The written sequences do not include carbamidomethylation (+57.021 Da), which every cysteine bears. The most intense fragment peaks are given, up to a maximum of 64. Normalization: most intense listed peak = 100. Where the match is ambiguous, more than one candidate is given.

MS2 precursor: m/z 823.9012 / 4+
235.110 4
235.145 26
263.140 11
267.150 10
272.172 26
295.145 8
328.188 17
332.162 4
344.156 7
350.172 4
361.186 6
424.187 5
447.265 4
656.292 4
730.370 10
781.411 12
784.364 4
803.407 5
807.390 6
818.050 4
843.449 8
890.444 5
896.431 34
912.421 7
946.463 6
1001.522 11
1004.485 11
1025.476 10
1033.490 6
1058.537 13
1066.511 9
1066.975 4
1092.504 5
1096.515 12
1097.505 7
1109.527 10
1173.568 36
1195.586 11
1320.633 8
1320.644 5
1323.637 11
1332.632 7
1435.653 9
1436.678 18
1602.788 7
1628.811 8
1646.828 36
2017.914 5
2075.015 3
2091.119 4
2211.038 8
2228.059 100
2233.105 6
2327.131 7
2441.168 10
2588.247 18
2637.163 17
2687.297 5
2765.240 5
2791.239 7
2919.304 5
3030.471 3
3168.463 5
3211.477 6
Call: VYSAGQVFNVPGHSEFHLQVAEPTSYLCR
Estimated confidence: fairly confident, 90%
Modifications: only the fixed ones; Monoisotopic mass: 3291.5771 Da; Precursor error: -0.4 ppm; Explained intensity: 41%; Bond coverage: 12 of 28; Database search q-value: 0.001; Measured neutral mass: 3291.576 Da; Stretches of unproven order: V1-Y2, A4-Q6, P11-L18, P23-R29
Peak identities:
a_2: 235.145
b_2: 263.140
b_3-H2O: 332.162
SAGQ internal: 344.156
b_3: 350.172
VFN internal: 361.186
y_7: 896.431
y_8: 1025.476
y_9: 1096.515
y_10: 1195.586
y_11: 1323.637
y_19-NH3: 2211.038
y_19: 2228.059
y_20: 2327.131
y_21: 2441.168
y_22: 2588.247
y_23: 2687.297
y_27: 3030.471

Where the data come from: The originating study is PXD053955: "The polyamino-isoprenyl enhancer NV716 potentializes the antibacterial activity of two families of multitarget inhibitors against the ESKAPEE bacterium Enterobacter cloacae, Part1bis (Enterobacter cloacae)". This one is from Enterobacter cloacae. Recorded for this sample: strain: ATCC 23355; material: cell lysate; extract: streptavidin enrichment of click-labelled proteins. Digestion: trypsin. The spectra were recorded on Q Exactive Plus. Fragment m/z values are singly charged equivalents where a charge could be assigned, and as recorded otherwise.